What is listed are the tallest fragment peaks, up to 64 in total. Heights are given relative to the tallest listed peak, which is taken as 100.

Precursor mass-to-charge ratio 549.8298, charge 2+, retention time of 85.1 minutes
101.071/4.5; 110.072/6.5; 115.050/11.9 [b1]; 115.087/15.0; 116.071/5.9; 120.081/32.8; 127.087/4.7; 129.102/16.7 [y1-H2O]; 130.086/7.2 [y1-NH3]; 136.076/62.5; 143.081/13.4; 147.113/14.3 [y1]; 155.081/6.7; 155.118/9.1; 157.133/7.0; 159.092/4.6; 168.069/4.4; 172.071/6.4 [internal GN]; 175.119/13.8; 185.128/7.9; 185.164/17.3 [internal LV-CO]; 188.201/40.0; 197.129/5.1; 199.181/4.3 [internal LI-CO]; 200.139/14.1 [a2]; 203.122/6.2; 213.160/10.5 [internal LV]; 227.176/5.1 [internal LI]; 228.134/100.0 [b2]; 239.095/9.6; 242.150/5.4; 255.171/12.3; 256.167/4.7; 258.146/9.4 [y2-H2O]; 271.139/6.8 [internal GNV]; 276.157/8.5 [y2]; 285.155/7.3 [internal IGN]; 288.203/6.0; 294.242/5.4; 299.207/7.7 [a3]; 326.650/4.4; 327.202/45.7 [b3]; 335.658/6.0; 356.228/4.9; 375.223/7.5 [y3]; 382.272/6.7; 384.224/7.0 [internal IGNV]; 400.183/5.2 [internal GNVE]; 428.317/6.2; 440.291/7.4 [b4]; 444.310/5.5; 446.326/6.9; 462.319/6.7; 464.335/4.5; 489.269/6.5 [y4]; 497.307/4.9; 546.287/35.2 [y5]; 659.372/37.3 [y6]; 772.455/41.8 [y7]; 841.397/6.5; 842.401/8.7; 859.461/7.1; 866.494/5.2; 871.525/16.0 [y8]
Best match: (+43.01)-ALVLIGNVEK (0.99)
PTMs: carbamylation on the N-terminus
Protein's organism: Homo sapiens
Measured neutral mass: 1097.645 Da

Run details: Organism(s): Homo sapiens. Conditions of this sample: material: liver tissue; method: LC-MS/MS, Q Exactive HF. Proteins were digested with trypsin. The spectra were recorded with HCD fragmentation.